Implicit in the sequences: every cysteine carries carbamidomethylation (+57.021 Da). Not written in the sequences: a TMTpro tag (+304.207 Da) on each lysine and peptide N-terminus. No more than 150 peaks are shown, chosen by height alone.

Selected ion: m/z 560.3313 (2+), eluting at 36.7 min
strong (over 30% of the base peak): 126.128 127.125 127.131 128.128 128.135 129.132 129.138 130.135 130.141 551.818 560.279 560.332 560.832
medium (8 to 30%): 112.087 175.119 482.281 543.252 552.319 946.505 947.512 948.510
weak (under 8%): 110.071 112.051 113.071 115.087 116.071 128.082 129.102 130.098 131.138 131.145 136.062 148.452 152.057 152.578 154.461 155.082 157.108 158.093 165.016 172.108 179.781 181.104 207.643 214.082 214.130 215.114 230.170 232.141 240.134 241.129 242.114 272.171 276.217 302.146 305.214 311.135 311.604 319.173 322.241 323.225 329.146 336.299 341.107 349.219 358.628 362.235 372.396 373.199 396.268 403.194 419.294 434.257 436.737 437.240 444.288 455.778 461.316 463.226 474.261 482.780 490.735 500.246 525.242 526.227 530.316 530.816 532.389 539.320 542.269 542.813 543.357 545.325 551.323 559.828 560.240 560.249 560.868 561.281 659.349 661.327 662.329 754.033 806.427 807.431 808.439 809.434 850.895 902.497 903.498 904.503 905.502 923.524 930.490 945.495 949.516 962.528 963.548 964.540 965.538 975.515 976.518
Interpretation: RVPGSSGR (prob. 95%)
Modified residues: only the fixed ones
Calculated monoisotopic mass: 1118.6481 Da
Error: -0.0 ppm
Share of listed intensity explained: 64%
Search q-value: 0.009
From protein: Serine/threonine-protein kinase OSR1 (OXSR1, O95747)
Protein positions: 320-327
Taxon: Homo sapiens
What each peak is: Imm-R-NH3 112.087, reporter 126.128, reporter 127.125, reporter 127.131, reporter 128.128, reporter 128.135, reporter 129.132, reporter 129.138, reporter 130.135, reporter 130.141, reporter 131.138, reporter 131.145, y1-H2O 157.108, y1-NH3 158.093, y1 175.119, y2-H2O 214.130, y2-NH3 215.114, y2 232.141, internal-PGS 242.114, y3-NH3 302.146, whole tag 305.214, y3 319.173, internal-PGSS 329.146, b4-NH3²⁺ 349.219, b1 461.316, y5 463.226, a2 532.389, y6-H2O 542.269, y6-NH3 543.252, b2-NH3 543.357, prec-H2O²⁺ 551.323, prec-NH3²⁺ 551.818, prec-NH3²⁺ 13C 552.319, prec²⁺ 560.332, prec²⁺ 13C 560.832, y7 659.349

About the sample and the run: Source species: Homo sapiens. Proteins were digested with trypsin. MS/MS on Orbitrap Exploris 480, fragmentation by HCD.